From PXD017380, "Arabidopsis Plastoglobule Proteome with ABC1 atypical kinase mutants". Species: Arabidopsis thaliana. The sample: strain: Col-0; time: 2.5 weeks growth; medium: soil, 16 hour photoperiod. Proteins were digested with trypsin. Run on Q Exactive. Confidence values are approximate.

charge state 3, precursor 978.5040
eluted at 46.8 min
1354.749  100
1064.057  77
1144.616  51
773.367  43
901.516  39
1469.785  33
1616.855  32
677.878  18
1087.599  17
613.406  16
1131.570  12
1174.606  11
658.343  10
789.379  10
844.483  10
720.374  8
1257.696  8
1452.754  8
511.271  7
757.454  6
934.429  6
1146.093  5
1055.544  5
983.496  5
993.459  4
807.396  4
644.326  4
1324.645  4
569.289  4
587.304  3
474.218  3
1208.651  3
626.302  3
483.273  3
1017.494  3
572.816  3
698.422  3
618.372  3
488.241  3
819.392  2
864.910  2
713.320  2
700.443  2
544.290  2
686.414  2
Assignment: LTGTDVGYPGGLWFDPLGWGSGSPAK[+57.0215]LK, probability 0.65; alternatively LTGTDVGYPGGLWFDPLGWGSGSPAKLK[+57.0215], probability 0.05
The peaks do not settle the modification site.
Ion assignments (first sequence): 613.406 -> y5, 700.443 -> y6, 757.454 -> y7, 844.483 -> y8, 901.516 -> y9, 1087.599 -> y10, 544.290 -> y10²⁺, 1144.616 -> y11, 572.816 -> y11²⁺, 1257.696 -> y12, 1354.749 -> y13, 677.878 -> y13²⁺, 1469.785 -> y14, 1616.855 -> y15, 1064.057 -> y20²⁺, 488.241 -> b5, 587.304 -> b6, 644.326 -> b7, 807.396 -> b8, 1131.570 -> b12, 1452.754 -> y14-NH3, 1055.544 -> y20-NH3²⁺, 569.289 -> b6-H2O, 789.379 -> b8-H2O, 511.271 -> int PGGLW